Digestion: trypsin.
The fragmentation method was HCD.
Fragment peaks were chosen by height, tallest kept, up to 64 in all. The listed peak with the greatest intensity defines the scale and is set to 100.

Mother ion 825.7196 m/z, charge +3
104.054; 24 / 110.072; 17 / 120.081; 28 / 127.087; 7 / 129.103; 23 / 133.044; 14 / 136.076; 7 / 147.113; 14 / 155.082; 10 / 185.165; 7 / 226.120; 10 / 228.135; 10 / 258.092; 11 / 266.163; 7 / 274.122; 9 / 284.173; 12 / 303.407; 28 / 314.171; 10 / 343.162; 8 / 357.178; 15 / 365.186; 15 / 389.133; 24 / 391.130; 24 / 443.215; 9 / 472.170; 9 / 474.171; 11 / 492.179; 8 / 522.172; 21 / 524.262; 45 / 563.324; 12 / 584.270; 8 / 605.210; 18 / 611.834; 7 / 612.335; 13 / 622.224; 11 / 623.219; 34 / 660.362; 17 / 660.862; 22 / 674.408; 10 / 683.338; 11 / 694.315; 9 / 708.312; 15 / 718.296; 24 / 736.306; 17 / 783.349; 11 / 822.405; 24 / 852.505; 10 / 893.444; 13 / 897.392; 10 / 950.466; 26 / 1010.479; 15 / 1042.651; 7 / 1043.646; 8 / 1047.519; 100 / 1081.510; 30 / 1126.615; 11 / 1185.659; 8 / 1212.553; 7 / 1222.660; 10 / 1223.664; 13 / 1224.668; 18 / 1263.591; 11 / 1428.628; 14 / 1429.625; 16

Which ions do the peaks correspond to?
104.054 = immonium M; 110.072 = immonium H; 129.103 = y1-H2O; 133.044 = immonium C(cam); 147.113 = y1; 226.120 = int(PGA); 228.135 = int(GGL); 274.122 = b2; 314.171 = int(DVV); 365.186 = y3; 524.262 = y11^2; 563.324 = y5; 783.349 = b7; 822.405 = y8; 893.444 = y9; 897.392 = b9; 950.466 = y10; 1010.479 = b10; 1047.519 = y11; 1081.510 = b11; 1212.553 = b12; 1263.591 = y13; 1428.628 = b14; 1429.625 = b14 iso1

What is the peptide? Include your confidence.
- LC[Carbamidomethyl]SGEHVGGLAMSEPGAGSDVVSMK	0.99

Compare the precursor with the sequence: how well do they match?
We calculate m/z 825.7153, so the error is +5.2 ppm.

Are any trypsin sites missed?
No missed sites.

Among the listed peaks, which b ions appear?
b2, b7, b9, b10, b11, b12 and b14.

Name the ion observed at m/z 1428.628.
m/z 1428.628 is assigned as b14, that is, the first 14 residues (LCSGEHVGGLAMSE), charge 1+.